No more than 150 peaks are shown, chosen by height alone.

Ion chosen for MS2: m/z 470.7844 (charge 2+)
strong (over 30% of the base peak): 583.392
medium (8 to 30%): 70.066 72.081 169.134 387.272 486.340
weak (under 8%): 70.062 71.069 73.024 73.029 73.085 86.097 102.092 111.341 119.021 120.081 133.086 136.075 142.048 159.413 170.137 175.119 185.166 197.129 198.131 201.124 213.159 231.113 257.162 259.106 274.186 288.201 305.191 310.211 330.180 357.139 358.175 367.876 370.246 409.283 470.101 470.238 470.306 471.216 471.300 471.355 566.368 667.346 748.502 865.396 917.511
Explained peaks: y1 175.12; y2 274.19; y3 387.27; y4 486.34; y5 583.39; b2 259.11; b3 358.18; y2-NH3 257.16; y3-NH3 370.25; y5-NH3 566.37; a2 231.11; a3 330.18; internal VP-CO 169.13; internal VL-CO 185.17; internal VP 197.13; internal VL 213.16; internal PVL 310.21; internal VPVL 409.28; imm. P 70.07; imm. V 72.08; imm. L/I 86.10; imm. F 120.08; imm. P 13C 71.07; imm. V 13C 73.09; internal VP-CO 13C 170.14; internal VP 13C 198.13
Interpretation: (-17.03)-QFVPVLVR, near certain
Modified residues: cyclisation to pyroglutamate on the N-terminus | Molecular formula: C46H73N11O10 | Mass error: +0.1 ppm | Explained intensity: 92% | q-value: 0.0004 | Source protein: AP-1 complex subunit gamma (SMACR_04465, A0A8S8ZWY4) | Taxon: Sordaria macrospora | Precursor neutral mass: 939.554 Da | Order taken from the database: Q1-F2

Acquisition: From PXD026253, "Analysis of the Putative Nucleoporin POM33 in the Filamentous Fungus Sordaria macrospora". The origin of the sample is Sordaria macrospora. Recorded for this sample: material: mycelium; medium: biomalt maize medium (BMM), liquid; time: 3 days growth; extract: anti-TagRFP-T pulldown, in-gel tryptic digest. The digest was prepared with trypsin. The mass spectrometer was Q Exactive HF. Where isotope peaks gave a fragment's charge, it was converted to its singly charged m/z.